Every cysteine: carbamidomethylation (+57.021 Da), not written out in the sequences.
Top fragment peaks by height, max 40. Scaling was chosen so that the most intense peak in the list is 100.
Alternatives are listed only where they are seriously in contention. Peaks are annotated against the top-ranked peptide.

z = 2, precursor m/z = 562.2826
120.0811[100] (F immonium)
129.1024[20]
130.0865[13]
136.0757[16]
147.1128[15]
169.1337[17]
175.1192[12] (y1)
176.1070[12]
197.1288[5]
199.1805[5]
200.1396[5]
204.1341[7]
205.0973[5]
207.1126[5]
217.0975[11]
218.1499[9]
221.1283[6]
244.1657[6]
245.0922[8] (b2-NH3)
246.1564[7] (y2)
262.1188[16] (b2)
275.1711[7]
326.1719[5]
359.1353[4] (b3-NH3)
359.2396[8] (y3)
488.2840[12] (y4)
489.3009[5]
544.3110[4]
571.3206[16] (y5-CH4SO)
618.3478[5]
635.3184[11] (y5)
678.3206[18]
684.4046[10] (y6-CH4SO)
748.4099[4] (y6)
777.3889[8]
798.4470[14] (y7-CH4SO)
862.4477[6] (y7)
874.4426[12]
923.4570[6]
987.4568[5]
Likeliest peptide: FNNLM[Oxidation]EIAR [confident]
Modifications: oxidation on M5
Formula: C48H78N14O15S
Calculated mass: 1122.5492 Da
Error: +1.3 ppm
Backbone bonds with an ion: 7 of 8
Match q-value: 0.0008
Observed mass: 1122.551 Da
Residues whose order the peaks leave open: F1-N2

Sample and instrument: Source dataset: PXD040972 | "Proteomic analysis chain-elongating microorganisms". Recorded for this sample: organism: Clostridium kluyveri-dominated enrichment culture; material: cell pellet; medium: mineral medium. enzyme=trypsin. Fragmentation was carried out by HCD, with Q Exactive as the instrument.